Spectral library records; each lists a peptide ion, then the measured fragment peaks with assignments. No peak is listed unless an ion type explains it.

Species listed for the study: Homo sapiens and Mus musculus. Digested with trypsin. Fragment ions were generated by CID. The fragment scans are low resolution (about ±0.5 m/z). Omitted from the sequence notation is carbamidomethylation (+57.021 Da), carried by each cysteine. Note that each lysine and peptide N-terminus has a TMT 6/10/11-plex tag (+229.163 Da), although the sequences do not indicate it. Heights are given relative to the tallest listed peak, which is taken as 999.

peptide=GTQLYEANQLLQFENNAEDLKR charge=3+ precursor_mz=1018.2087
323.3 370 y3(2+)
380.8 395 y4(2+)
516.6 325 b3
595.0 381 y8(2+)
617.8 277 b9(2+)
629.4 520 b4
645.4 244 y3
646.4 111 y3+i
733.1 391 y10(2+)
792.4 477 b5
796.8 155 y11(2+)
889.6 141 y5
910.3 138 y13(2+)
921.5 999 b6
922.5 153 b6+i
973.9 132 y14(2+)
992.8 424 b7
1066.4 326 y16(2+)
1106.5 261 b8
1188.9 389 y8
1234.6 347 b9
1235.5 192 b9+i
1317.6 198 y9
1347.8 312 b10
1348.8 165 b10+i
1431.0 135 b21-H2O(2+)
1439.6 146 b21(2+)
1460.9 244 b11
1461.8 117 b11+i
1464.9 328 y10
1465.8 225 y10+i
1588.9 238 b12
1589.9 141 b12+i
1592.9 318 y11
1865.2 193 b14
Confidence in the match: very high, 99%

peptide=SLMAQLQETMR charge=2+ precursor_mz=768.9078
289.3 172 a1
317.2 270 b1
390.2 60 y3-NH3
402.3 191 a2
407.3 172 y3
412.4 82 b2-H2O
430.3 341 b2
533.3 101 a3
536.2 113 y4
561.3 463 b3
632.3 345 b4
664.4 115 y5
742.5 131 b5-H2O
760.2 999 parent-H2O(2+)
777.2 65 y6
873.4 418 b6
888.4 69 y7-NH3
905.5 194 y7
976.5 602 y8
977.7 79 y8+i
1107.5 432 y9
1108.3 133 y9+i
1130.7 410 b8
1220.5 277 y10
1231.6 107 b9
1362.6 145 b10
Confidence in the match: very high, 99%

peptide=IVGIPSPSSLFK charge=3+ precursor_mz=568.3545
376.3 706 y1
377.4 74 y1+i
398.8 45 b6(2+)
438.3 53 b7-H2O(2+)
445.3 80 y6-H2O(2+)
454.2 226 y6(2+)
490.8 64 b8(2+)
523.4 999 y2
524.2 243 y2+i
546.4 285 y8(2+)
581.7 499 b10-H2O(2+)
590.8 150 b10(2+)
612.4 577 b4
613.3 102 b4+i
636.5 89 y3
655.4 61 b11-H2O(2+)
664.4 522 b11(2+)
796.4 200 b6
907.6 25 y6
1049.7 111 b9-H2O
Confidence in the match: very high, 99%